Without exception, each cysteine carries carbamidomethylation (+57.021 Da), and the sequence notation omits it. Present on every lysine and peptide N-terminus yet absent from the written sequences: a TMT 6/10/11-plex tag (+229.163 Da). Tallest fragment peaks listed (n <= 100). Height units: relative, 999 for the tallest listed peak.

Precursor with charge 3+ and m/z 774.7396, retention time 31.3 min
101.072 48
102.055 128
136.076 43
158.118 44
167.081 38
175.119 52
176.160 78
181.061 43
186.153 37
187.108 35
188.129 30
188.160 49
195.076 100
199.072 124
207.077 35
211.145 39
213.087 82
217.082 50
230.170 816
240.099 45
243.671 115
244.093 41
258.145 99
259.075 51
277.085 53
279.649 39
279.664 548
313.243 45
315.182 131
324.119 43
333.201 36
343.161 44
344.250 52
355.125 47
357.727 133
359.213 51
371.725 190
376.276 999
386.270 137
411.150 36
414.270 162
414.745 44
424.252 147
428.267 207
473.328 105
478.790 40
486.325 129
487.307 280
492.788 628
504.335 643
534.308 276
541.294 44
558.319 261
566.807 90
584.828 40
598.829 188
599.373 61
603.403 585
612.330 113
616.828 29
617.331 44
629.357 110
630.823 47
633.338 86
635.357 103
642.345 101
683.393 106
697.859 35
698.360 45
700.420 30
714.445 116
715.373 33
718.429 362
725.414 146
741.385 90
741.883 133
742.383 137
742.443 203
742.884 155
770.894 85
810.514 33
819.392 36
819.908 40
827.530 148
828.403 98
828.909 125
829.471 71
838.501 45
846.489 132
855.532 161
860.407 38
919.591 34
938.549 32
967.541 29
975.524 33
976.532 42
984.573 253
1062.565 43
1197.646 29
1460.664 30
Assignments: y1 (376.276) | cleaved tag (230.170) | y2 (504.335) | b7++ (492.788) | y3 (603.403) | b3++ (279.664) | y4 (718.429) | y2-NH3 (487.307) | b3 (558.319) | b7 (984.573) | b6++ (428.267) | b5 (742.443) | b5++ (371.725) | b6 (855.532) | a6 (827.530) | b5-NH3 (725.414) | b1 (386.270) | y5 (846.489) | b4++ (315.182) | y2-H2O (486.325) | imm(E) (102.055) | int ES-H2O (199.072) | a5 (714.445) | b4-NH3 (612.330) | b4 (629.357) | int EM[Oxidation] (277.085) | int EM[Oxidation]-H2O (259.075) | int ES (217.082) | imm(Q) (101.072) | b9++ (630.823) | b6-NH3 (838.501) | int QDV (343.161) | b3-NH3 (541.294) | y5-H2O++ (414.745) | y7 (1062.565) | int QD (244.093) | b13++ (860.407) | y6 (975.524) | y4-H2O (700.420) | b7-NH3 (967.541)
Match: RGDALIEM[Oxidation]ESEQDVQK (99%)
Mods: oxidation on M8
Precursor mass error: +1.3 ppm
Explained intensity: 66%
Cleavages seen: 13 of 15
Protein: G-rich sequence factor 1 (Grsf1, Q8C5Q4)
Protein positions: 192-207
Taxon: Mus musculus
Observed mass: 2321.197 Da

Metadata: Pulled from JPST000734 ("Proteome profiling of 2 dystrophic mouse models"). organism=Mus musculus. The sample: strain: C57BL/6 background; material: tibialis anterior muscle; health: mixed: healthy and Duchenne muscular dystrophy models; time: 80 weeks of age; multiplexed genotypes: wild type, mdx, mdx52 (3 mice each); fraction: IEF fraction 31. Proteolysis was carried out with trypsin. Peptides were fragmented with HCD and the spectra were recorded on Q Exactive.